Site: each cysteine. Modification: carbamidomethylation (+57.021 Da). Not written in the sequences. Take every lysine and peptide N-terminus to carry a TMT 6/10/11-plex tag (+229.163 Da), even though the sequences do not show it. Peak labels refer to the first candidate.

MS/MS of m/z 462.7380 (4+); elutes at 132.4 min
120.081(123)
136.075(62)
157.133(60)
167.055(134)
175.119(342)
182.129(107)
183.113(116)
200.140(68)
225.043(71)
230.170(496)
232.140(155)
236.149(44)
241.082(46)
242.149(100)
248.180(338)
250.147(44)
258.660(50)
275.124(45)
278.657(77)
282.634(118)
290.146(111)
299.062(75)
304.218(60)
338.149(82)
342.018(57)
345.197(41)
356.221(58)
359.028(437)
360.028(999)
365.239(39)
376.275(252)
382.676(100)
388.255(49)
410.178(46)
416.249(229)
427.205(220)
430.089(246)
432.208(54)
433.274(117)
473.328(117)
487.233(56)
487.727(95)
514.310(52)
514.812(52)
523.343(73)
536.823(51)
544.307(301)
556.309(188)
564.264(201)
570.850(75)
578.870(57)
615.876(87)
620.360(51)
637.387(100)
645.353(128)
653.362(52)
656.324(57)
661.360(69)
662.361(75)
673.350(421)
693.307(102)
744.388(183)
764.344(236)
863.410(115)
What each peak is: 175.119 y1 +R | 290.146 y2 +D | 427.205 y3 +H | 564.264 y4 +H | 282.634 y4++ | 693.307 y5 +E | 764.344 y6 +A | 382.676 y6++ | 863.410 y7 +V | 432.208 y7++ | 416.249 b1 +W | 544.307 b2 +Q | 673.350 b3 +E | 744.388 b4 +A | 410.178 y3-NH3 | 338.149 y5-H2O++ | 487.233 y8-H2O++ | 487.727 y8-NH3++ | 656.324 b3-NH3 | 388.255 a1 | 645.353 a3 | 230.170 cleaved tag
Hits:
1. WQEALQVAEHHDR [99%]
Modified residues: only the fixed ones; Elemental formula: C78[13C]4H123N24[15N]O24; Monoisotopic mass: 1846.9277 Da; Precursor mass error: -2.6 ppm; Matched intensity: 42%; Organism: Homo sapiens

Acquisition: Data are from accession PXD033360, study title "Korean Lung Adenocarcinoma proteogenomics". Sample organism: Homo sapiens. enzyme=trypsin. How were the spectra acquired? On Q Exactive, using HCD.